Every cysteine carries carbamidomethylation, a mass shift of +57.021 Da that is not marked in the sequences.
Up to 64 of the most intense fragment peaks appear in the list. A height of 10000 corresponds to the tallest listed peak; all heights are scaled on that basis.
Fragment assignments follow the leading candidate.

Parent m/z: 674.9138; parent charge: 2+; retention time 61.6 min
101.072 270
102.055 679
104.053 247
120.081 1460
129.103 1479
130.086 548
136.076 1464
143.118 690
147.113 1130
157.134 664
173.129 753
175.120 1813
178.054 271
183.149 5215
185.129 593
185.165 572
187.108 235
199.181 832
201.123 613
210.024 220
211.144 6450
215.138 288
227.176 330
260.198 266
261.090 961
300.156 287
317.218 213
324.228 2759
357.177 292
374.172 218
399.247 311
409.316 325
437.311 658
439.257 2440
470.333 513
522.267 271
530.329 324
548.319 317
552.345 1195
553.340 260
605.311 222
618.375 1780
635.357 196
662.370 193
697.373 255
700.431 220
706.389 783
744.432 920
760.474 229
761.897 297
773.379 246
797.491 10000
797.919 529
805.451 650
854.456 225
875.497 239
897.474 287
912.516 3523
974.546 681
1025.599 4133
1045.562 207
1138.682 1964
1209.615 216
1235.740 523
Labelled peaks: y1 +R 175.120, y4 +LLE 530.329, y6 +AV 700.431, y7 +P 797.491, y7++ 399.247, y8 +D 912.516, y9 +L 1025.599, y10 +I 1138.682, y11 +P 1235.740, y11++ 618.375, b2 +LP 211.144, b3 +I 324.228, b4 +L 437.311, b5 +D 552.345, a2 183.149, a4 409.316, internal IL-CO 199.181, internal IL 227.176, internal PILD 439.257, Imm-E 102.055
Candidates:
* LPILDPAVLLER (prob. 99%)
PTMs: none
Monoisotopic mass: 1347.8126 Da
Error: +0.3 ppm
Intensity explained: 68%
Backbone bonds with an ion: 8 of 11
From protein: NDP-hexose 3-C-methyltransferase protein (FRAAL6253, Q0RCE9)

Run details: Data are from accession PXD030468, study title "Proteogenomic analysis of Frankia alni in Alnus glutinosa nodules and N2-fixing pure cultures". Organism(s): Frankia alni. Pellets lysed in LDS buffer with bead-beating, short SDS-PAGE, single-band in-gel reduction, iodoacetamide alkylation and trypsin digestion. NanoLC C18 60 min gradient on a Q Exactive HF, Top20 data-dependent acquisition, spectral counting. Sample details: strain: ACN14a. The protease here was trypsin. Instrument: Q Exactive HF.